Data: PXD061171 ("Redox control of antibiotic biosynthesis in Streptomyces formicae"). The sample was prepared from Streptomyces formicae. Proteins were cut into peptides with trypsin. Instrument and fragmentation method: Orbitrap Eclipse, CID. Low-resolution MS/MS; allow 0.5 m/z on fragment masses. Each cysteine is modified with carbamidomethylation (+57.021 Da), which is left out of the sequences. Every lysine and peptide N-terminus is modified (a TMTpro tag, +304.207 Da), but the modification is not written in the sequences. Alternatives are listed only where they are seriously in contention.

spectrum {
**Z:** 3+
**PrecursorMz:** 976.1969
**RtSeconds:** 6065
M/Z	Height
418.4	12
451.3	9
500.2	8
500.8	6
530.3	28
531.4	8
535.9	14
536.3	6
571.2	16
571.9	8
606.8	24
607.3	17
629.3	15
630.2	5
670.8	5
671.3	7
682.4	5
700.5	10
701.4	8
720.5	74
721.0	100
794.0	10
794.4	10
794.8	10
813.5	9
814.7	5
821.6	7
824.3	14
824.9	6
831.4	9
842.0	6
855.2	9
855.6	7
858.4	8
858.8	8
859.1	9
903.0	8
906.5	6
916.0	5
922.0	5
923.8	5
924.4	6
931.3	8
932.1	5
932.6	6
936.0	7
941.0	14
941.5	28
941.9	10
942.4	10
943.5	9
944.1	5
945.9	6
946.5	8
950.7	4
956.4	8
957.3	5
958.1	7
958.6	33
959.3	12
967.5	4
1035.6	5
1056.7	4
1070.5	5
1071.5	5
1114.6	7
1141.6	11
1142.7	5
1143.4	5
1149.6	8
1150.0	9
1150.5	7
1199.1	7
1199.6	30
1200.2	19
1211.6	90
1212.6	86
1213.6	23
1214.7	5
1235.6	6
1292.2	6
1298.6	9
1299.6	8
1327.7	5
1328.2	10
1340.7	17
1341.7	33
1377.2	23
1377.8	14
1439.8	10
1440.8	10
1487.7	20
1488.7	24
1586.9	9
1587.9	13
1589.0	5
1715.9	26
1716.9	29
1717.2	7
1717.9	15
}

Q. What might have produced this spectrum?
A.
#1 LPLWQGAAAQVFEPGDELAVGQAVR (prob. 99%)

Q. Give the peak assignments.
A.
b1: 418.4
y5: 530.3
y5 13C: 531.4
y12++ or b9++: 606.8
y6: 629.3
y6 13C: 630.2
y7-H2O: 682.4
y7: 700.5
b11++: 720.5
y15++ or b12++: 794.0
y8: 813.5
y8 13C: 814.7
b7: 1070.5
y11: 1114.6
b8: 1141.6
b8 13C: 1142.7
b19++: 1149.6
b20++: 1199.6
y12: 1211.6
y13 or b10: 1340.7
b11: 1439.8
b11 13C: 1440.8
y14: 1487.7
b12: 1586.9
b13: 1715.9
b13 13C: 1716.9

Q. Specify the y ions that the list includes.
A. y5, y6, y7, y8, y11, y12 and y14.

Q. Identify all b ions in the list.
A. b1, b7, b8, b11, b12, b13, b19 and b20.

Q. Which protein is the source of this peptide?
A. Xylulose kinase (KY5_2521, A0A291Q752), residues 435 to 459.

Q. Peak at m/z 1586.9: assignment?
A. m/z 1586.9 = b12; the first 12 residues (LPLWQGAAAQVF), charge 1+.